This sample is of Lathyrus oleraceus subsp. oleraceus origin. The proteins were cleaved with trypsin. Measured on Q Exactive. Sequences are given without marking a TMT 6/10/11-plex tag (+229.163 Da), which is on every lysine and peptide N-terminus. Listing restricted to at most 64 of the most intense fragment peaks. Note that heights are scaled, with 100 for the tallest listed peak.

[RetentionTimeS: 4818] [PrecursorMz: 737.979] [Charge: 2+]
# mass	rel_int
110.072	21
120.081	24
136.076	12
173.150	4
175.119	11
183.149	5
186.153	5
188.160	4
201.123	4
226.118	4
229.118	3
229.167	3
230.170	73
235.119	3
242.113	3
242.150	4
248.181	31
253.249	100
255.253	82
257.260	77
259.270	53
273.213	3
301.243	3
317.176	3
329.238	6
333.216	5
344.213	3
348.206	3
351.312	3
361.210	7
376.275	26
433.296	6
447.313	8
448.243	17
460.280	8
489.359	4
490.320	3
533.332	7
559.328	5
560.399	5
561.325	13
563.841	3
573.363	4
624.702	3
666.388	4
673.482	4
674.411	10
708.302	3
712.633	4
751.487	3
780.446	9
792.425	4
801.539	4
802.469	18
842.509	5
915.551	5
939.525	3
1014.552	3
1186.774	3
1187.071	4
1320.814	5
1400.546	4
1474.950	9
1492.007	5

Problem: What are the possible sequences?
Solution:
1. MSLIQLLAK: almost certain, 99%

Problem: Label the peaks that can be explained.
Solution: tag ion (230.170), a1 (333.216), b1 (361.210), y1 (376.275), y2 (447.313), b2 (448.243), a3 (533.332), y3 (560.399), b3 (561.325), y4 (673.482), b4 (674.411), y5 (801.539), b5 (802.469), b6 (915.551), p (1474.950)

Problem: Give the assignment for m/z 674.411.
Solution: Assignment for m/z 674.411: b4, i.e. the first 4 residues (MSLI), charge 1+.

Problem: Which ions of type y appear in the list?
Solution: y1, y2, y3, y4 and y5.

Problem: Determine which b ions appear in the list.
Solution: b1, b2, b3, b4, b5 and b6.

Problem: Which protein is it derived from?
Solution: Cytidyltransferase-like domain-containing protein (KIW84_066017, A0A9D4WFV4, Pisum sativum), residues 78 to 86.